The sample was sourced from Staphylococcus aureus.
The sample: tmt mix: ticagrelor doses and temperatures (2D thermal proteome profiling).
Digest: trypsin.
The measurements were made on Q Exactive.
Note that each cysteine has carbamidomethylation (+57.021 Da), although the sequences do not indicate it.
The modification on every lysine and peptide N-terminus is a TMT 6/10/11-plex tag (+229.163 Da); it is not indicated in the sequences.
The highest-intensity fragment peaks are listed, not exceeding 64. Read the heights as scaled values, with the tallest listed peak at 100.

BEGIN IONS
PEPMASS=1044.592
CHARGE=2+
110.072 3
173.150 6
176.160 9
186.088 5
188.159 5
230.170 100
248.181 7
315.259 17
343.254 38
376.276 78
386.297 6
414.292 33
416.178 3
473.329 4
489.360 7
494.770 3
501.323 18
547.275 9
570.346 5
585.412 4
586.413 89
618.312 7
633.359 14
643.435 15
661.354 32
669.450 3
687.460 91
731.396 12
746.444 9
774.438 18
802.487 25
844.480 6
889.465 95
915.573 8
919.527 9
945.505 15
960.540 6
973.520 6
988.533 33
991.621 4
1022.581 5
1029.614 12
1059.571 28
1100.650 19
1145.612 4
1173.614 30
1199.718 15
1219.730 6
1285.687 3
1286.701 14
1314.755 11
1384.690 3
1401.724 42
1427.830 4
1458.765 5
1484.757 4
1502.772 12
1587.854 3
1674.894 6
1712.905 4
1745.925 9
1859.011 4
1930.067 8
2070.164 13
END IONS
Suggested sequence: LASCIDVANIDTPIK (very high, 99%)
Mods: only the fixed ones; Bonds covered: 14 of 14; Order taken from the database: none
Peak assignments: y1 +K (376.276), y2 +I (489.360), y3 +P (586.413), y4 +T (687.460), y5 +D (802.487), y6 +I (915.573), y7 +N (1029.614), y8 +A (1100.650), y9 +V (1199.718), y10 +D (1314.755), y11 +I (1427.830), y12 +C (1587.854), y13 +S (1674.894), y14 +A (1745.925), b1 +L (343.254), b2 +A (414.292), b3 +S (501.323), b4 +C (661.354), b5 +I (774.438), b6 +D (889.465), b7 +V (988.533), b8 +A (1059.571), b9 +N (1173.614), b10 +I (1286.701), b11 +D (1401.724), b12 +T (1502.772), b14 +PI (1712.905), y4-H2O (669.450), b11-NH3 (1384.690), b12-H2O (1484.757), a1 (315.259), a2 (386.297), a3 (473.329), a4 (633.359), a5 (746.444), a7 (960.540), a9 (1145.612), internal AN (186.088), whole tag (230.170)